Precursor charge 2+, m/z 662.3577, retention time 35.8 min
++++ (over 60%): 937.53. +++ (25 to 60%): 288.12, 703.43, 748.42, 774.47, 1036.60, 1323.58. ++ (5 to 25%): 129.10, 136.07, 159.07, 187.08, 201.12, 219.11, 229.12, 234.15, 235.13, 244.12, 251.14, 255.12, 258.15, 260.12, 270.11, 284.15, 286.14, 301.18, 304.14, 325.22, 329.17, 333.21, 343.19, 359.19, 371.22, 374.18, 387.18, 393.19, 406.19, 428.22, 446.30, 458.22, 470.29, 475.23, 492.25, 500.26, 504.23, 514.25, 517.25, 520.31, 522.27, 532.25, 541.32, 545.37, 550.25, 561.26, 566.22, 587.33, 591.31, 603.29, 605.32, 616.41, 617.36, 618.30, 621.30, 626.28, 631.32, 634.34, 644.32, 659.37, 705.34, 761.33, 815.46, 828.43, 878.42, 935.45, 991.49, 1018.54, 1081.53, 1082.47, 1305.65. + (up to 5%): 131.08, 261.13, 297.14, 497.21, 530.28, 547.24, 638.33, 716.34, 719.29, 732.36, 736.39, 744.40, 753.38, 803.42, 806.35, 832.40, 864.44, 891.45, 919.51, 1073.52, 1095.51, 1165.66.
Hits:
1. TGEVYASAVIVSK, very strong, 99%
Modifications: none
Elemental formula: C59H98N14O20
Monoisotopic mass: 1322.7082 Da
Share of listed intensity explained: 49%
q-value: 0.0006
Precursor neutral mass: 1322.701 Da
Residues the ladder does not order: T1-G2, S12-K13
Assignments: 129.10 [y1-H2O], 131.08 [a2], 136.07 [imm(Y)], 159.07 [b2], 201.12 [internal EV-CO], 229.12 [internal EV], 234.15 [y2], 258.15 [internal SAV], 260.12 [a3], 270.11 [b3-H2O], 286.14 [internal GEV], 288.12 [b3], 333.21 [y3], 359.19 [a4], 387.18 [b4], 446.30 [y4], 545.37 [y5], 550.25 [b5], 616.41 [y6], 621.30 [b6], 703.43 [y7], 774.47 [y8], 878.42 [b9], 919.51 [y9-H2O], 937.53 [y9], 1036.60 [y10], 1165.66 [y11]

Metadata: Proteins were cut into peptides with trypsin. Mass spectrometer: TripleTOF 5600.